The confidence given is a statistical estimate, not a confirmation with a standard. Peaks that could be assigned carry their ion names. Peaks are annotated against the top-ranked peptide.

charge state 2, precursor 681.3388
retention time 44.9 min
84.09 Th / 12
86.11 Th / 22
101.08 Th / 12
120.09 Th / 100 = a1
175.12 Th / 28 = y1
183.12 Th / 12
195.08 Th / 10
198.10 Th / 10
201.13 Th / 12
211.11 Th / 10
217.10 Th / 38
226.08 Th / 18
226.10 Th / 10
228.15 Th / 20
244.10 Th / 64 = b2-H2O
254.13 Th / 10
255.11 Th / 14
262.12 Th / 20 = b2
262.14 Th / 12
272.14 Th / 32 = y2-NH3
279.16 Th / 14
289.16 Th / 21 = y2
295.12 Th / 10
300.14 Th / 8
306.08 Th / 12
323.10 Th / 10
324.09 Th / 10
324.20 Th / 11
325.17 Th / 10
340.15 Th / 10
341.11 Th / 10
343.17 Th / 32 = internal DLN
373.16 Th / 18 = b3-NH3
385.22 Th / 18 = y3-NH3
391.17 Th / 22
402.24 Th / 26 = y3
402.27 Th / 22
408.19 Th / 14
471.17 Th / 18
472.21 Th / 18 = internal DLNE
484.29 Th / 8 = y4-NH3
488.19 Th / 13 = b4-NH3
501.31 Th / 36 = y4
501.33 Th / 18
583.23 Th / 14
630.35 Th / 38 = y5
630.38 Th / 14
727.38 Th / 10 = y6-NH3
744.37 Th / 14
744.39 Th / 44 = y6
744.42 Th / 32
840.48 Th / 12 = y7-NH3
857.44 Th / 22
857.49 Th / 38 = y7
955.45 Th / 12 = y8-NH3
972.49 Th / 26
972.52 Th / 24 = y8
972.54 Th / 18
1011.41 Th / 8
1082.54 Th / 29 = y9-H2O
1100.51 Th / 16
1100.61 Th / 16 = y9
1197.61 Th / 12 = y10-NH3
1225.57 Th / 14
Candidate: FNQDLNEVLNR
Conf.: 99%
Could also be: none close
Intensity explained: 53%
Bond coverage: 9 of 10
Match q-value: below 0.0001

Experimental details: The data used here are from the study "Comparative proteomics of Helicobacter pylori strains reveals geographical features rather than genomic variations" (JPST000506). Sample conditions: organism: Helicobacter pylori. Protein digestion was performed with trypsin.